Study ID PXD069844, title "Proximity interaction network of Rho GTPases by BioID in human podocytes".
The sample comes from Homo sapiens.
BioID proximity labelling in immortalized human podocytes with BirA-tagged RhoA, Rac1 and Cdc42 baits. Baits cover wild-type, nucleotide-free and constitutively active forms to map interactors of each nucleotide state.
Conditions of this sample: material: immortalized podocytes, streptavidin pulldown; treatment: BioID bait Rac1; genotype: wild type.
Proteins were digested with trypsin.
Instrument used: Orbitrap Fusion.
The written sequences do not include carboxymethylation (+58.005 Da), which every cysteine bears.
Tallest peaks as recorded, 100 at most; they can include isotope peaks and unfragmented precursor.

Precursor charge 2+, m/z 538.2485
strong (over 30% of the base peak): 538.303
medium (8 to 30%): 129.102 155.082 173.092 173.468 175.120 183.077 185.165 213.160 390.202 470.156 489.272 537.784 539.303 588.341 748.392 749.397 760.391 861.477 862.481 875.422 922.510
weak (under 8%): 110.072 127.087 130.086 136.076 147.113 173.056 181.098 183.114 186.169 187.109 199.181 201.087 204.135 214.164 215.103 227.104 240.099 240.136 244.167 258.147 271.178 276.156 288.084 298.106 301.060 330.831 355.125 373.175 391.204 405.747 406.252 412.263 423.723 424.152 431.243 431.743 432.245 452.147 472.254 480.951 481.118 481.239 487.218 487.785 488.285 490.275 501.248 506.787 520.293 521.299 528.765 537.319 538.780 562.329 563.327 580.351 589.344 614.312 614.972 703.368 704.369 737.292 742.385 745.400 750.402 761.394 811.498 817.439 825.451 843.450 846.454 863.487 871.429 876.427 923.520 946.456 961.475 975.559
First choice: EADGDVVNEK
Reliability: 0.99
PTMs: none
Monoisotopic mass: 1074.4829 Da
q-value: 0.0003
From protein: Arginine/serine-rich protein PNISR (PNISR, Q8TF01)
Residues: 473-482
Protein's organism: Homo sapiens
Precursor neutral mass: 1074.482 Da
Peak assignments: 129.102 y(1)-H2O | 130.086 y(1)-NH3 | 147.113 y(1) | 173.092 a(2) | 183.077 b(2)-H2O | 201.087 b(2) | 258.147 y(2)-H2O | 276.156 y(2) | 288.084 int DGD | 298.106 b(3)-H2O | 355.125 b(4)-H2O | 373.175 y(3)-NH3 | 390.202 y(3) | 391.204 y(3) iso1 | 470.156 b(5)-H2O | 489.272 y(4) | 490.275 y(4) iso1 | 588.341 y(5) | 589.344 y(5) iso1 | 703.368 y(6) | 704.369 y(6) iso1 | 742.385 y(7)-H2O | 760.391 y(7) | 761.394 y(7) iso1 | 875.422 y(8) | 876.427 y(8) iso1 | 946.456 y(9)